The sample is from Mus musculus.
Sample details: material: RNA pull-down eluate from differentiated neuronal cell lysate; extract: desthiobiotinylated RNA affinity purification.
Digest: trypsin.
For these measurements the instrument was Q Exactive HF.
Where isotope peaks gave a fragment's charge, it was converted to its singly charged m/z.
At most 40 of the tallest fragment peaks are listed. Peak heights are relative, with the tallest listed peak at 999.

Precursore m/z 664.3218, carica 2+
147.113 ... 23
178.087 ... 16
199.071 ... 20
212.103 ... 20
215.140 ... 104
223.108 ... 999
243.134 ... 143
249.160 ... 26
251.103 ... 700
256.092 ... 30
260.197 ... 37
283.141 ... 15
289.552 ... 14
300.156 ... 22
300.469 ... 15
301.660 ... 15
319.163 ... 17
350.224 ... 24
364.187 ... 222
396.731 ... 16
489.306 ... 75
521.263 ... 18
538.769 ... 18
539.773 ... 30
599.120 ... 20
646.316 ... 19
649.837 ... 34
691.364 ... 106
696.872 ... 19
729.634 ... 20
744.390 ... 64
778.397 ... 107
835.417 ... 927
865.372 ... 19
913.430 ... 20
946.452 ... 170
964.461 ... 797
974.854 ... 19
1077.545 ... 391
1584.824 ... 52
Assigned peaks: y(1) (147.113) | y(2) (260.197) | y(4) (489.306) | y(6) (691.364) | y(7) (778.397) | y(8) (835.417) | y(9) (964.461) | y(10) (1077.545) | b(2) (251.103) | b(3) (364.187) | y(9)-H2O (946.452) | a(2) (223.108) | LE-CO internal (215.140) | LE internal (243.134) | LEG internal (300.156)
Suggested sequence: SYLEGSSDTQLK
Assignment confidence: confident
PTMs: none; Calculated monoisotopic mass: 1326.6303 Da; Bond coverage: 8 of 11; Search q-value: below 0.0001; Protein: Probable ATP-dependent RNA helicase DDX20 (Ddx20, Q9JJY4); Position in protein: 673-684; Order not fixed by the main ion series: S1-Y2, S7-D8, T9-Q10